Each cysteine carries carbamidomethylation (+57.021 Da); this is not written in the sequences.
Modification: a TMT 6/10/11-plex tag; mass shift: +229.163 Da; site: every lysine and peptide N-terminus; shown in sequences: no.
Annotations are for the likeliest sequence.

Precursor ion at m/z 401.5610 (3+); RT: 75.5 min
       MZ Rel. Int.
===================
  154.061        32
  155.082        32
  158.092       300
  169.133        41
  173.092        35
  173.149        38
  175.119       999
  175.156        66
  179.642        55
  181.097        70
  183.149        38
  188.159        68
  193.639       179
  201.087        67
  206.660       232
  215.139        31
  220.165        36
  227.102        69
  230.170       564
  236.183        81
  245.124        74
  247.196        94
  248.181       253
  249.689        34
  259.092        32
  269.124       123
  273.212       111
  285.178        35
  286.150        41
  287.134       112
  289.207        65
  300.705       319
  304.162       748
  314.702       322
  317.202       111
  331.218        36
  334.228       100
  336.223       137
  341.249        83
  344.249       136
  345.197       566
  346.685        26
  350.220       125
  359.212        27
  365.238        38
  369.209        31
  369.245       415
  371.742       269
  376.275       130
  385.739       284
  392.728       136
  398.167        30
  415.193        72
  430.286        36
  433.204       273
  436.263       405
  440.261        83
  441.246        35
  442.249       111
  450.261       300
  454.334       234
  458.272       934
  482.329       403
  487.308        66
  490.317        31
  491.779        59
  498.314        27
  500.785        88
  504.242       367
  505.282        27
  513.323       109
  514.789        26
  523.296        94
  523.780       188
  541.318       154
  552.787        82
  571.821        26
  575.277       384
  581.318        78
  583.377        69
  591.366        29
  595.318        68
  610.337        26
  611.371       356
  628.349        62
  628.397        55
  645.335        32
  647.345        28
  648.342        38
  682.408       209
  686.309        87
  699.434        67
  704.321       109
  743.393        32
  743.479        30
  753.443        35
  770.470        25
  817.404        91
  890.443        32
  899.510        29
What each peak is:
y1 +R 175.119
y2 +E 304.162
y3 +E 433.204
y4 +A 504.242
y5 +A 575.277
y6 +E 704.321
y7 +L 817.404
b1²⁺ +R 193.639
b3 +LE 628.397
b3²⁺ 314.702
b4 +A 699.434
b4²⁺ 350.220
b5 +A 770.470
b5²⁺ 385.739
b6 +E 899.510
b6²⁺ 450.261
y1-NH3 158.092
y2-H2O 286.150
y2-NH3 287.134
y3-H2O 415.193
y6-H2O 686.309
b2-NH3 482.329
b3-NH3 611.371
b4-NH3 682.408
b5-NH3 753.443
internal EA-CO 173.092
internal EA 201.087
internal EE 259.092
tag ion 230.170
Rank 1: RLEAAEER
Confidence: 99%
Mods: only the fixed ones
Monoisotopic mass: 1201.6618 Da
Share of listed intensity explained: 47%
Bond coverage: 7 of 7
Neutral mass: 1201.661 Da

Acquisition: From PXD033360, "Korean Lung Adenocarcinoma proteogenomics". The biological material was derived from Homo sapiens. The sample: material: lung tissue; clinical group: never-smoker lung adenocarcinoma without EGFR or ALK alteration; extract: tryptic peptides, high-pH reversed-phase fraction, global proteome; fraction: 18. Digestion protease: trypsin. Tandem mass spectra were obtained on Q Exactive by means of HCD fragmentation.